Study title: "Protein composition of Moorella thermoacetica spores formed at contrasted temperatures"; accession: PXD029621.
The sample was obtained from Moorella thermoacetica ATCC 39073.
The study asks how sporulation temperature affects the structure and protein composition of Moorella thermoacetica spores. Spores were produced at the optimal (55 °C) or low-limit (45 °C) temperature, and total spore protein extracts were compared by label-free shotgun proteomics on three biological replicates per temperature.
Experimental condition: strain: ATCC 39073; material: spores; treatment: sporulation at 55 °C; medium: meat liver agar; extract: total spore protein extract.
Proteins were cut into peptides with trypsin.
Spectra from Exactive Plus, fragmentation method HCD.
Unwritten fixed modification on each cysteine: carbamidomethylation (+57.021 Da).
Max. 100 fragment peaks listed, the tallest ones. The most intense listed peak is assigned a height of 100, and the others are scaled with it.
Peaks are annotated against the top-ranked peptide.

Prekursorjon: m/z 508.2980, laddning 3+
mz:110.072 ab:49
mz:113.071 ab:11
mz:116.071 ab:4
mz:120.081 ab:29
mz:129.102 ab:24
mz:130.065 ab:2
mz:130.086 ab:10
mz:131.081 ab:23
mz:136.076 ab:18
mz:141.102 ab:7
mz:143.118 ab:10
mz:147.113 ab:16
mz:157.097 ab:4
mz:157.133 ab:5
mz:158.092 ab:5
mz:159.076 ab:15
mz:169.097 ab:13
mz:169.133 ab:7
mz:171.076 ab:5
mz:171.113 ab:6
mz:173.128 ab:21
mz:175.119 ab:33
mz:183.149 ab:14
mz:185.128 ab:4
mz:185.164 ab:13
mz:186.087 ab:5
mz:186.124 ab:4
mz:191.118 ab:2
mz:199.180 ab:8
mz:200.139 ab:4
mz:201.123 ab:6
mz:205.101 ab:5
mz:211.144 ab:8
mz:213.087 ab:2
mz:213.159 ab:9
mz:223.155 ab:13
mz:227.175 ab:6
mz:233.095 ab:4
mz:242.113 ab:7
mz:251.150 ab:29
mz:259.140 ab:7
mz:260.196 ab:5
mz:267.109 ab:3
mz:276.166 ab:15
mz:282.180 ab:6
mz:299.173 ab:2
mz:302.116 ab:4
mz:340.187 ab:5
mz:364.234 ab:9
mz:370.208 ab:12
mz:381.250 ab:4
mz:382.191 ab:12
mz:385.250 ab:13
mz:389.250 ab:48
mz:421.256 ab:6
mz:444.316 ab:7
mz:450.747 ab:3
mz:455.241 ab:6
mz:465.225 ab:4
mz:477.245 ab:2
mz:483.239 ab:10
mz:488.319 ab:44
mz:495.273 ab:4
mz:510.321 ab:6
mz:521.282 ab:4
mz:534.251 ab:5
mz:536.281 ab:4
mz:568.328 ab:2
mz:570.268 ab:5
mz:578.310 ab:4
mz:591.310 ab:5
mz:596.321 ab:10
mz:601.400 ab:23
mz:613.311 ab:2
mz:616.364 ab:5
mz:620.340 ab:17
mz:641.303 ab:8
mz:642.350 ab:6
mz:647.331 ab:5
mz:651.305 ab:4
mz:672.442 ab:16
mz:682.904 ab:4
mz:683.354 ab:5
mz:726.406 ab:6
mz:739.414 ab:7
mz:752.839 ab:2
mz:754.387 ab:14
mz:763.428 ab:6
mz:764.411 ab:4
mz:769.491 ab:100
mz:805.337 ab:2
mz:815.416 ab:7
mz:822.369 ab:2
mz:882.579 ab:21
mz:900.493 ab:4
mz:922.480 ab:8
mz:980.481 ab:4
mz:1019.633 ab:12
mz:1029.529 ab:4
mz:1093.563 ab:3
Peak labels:
H immonium: 110.07
a2: 131.08
int. PA-CO: 141.10
int. AL-CO: 157.13
y1-NH3: 158.09
b2: 159.08
int. PA: 169.10
y1: 175.12
int. LP-CO: 183.15
int. AL: 185.13
int. LV-CO: 185.16
y3-H2O^2: 186.12
int. TM-CO: 205.10
int. LP: 211.14
int. LV: 213.16
int. LH-CO: 223.16
int. TM: 233.10
b3-H2O: 242.11
int. LH: 251.15
y2-NH3: 259.14
y2: 276.17
int. LPA: 282.18
int. LHL: 364.23
int. PALV: 381.25
int. MLH: 382.19
y7^2: 385.25
y3: 389.25
int. TMLH: 483.24
y4: 488.32
int. MLHL: 495.27
y9^2: 510.32
y5: 601.40
a6: 613.31
b6: 641.30
y6: 672.44
y12^2: 682.90
b7: 754.39
y7: 769.49
y8: 882.58
b9: 922.48
y9: 1019.63
Best match: ASTMLHLPALVLTR 99%
PTMs: none
Elemental formula: C68H119N19O18S
Theoretical neutral mass: 1521.8701 Da
Intensity explained: 62%
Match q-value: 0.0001
Observed mass: 1521.872 Da
Residues the ladder does not order: A1-S2, T3-L5